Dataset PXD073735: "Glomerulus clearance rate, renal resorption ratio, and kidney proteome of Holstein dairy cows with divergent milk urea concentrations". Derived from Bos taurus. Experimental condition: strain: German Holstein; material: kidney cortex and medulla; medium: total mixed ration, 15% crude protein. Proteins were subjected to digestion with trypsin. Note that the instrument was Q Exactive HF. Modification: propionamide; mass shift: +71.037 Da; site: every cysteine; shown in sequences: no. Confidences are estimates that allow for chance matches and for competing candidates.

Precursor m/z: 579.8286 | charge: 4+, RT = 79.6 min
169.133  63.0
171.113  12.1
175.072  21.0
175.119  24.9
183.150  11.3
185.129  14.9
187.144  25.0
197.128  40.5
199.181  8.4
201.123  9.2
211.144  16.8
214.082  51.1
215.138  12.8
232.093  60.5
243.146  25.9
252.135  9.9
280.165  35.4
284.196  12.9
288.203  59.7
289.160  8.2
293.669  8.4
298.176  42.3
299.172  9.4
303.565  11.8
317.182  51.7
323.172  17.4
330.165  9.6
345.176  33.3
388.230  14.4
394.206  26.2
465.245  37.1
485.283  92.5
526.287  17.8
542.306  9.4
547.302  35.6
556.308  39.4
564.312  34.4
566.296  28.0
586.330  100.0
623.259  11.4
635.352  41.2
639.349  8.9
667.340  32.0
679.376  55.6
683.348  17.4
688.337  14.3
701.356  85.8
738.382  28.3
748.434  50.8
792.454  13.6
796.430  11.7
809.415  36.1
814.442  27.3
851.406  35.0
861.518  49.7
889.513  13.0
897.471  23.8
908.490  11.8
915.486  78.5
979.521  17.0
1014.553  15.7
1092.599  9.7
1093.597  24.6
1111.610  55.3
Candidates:
1. SSGLPPGAAAVALLPVTLDTPVNR	99%
Mods: none | Mass error: +0.2 ppm | Share of listed intensity explained: 77% | Bonds covered: 20 of 23 | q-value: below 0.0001 | Source protein: Dihydropteridine reductase (QDPR, Q3T0Z7) | Location: 166-189 | Species: Bos taurus
Marked peaks: internal PV-CO at 169.133, internal GL at 171.113, b2 at 175.072, y1 at 175.119, internal LP-CO at 183.150, internal AL at 185.129, internal TL-CO at 187.144, internal PV at 197.128, internal VT at 201.123, internal LP at 211.144, b3-H2O at 214.082, internal TL at 215.138, b3 at 232.093, y4++ at 243.146, internal PPG at 252.135, internal PVT-H2O at 280.165, internal VAL at 284.196, y2 at 289.160, y5++ at 293.669, internal PVT at 298.176, a4 at 317.182, internal PPGA at 323.172, internal TLD at 330.165, b4 at 345.176, y3 at 388.230, internal PPGAA at 394.206, internal PPGAAA at 465.245, y4 at 485.283, internal PVTLD at 526.287, y10-H2O++ at 547.302, y10++ at 556.308, y5 at 586.330, a8 at 639.349, b8 at 667.340, y6-H2O at 683.348, y6 at 701.356, b9 at 738.382, y7-H2O at 796.430, b10 at 809.415, y7 at 814.442, y18++ at 889.513, y8-H2O at 897.471, b11 at 908.490, y8 at 915.486, b12 at 979.521, y9 at 1014.553, b13 at 1092.599, y10-H2O at 1093.597, y10 at 1111.610